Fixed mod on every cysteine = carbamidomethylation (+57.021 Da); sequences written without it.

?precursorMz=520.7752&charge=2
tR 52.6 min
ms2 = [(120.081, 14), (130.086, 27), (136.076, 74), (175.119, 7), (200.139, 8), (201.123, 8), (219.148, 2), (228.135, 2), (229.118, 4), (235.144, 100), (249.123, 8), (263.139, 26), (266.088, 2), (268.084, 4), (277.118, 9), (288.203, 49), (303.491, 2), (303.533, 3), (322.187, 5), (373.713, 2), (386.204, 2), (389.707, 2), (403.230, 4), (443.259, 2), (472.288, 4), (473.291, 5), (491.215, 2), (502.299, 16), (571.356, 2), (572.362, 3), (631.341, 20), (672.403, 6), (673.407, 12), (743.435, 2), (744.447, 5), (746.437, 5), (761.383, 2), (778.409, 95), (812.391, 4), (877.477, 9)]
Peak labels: 235.144 a2 | 778.409 y6 | 136.076 imm Y | 288.203 y2 | 263.139 b2 | 631.341 y5 | 502.299 y4 | 120.081 imm F | 277.118 int FE | 877.477 y7 | 249.123 int FE-CO | 201.123 int EV-CO | 175.119 y1 | 229.118 int EV | 403.230 y3 | 386.204 y3-NH3 | 389.707 y6²⁺ | 761.383 y6-NH3 | 491.215 int FEVD
Leading candidate: YVFEVDLR
Confidence in the match: almost certain
Formula: C49H73N11O14 | Precursor error: +1.9 ppm | Explained intensity: 81% | Cleavages seen: 7 of 7 | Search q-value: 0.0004 | From protein: Large ribosomal subunit protein uL23 (rplW, A0ABT6TC19) | Measured neutral mass: 1039.536 Da | Residues whose order the peaks leave open: none

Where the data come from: In terms of species, the sample is from Cohnella sp. The proteins were cleaved with trypsin. Spectra were recorded on Q Exactive HF using HCD fragmentation.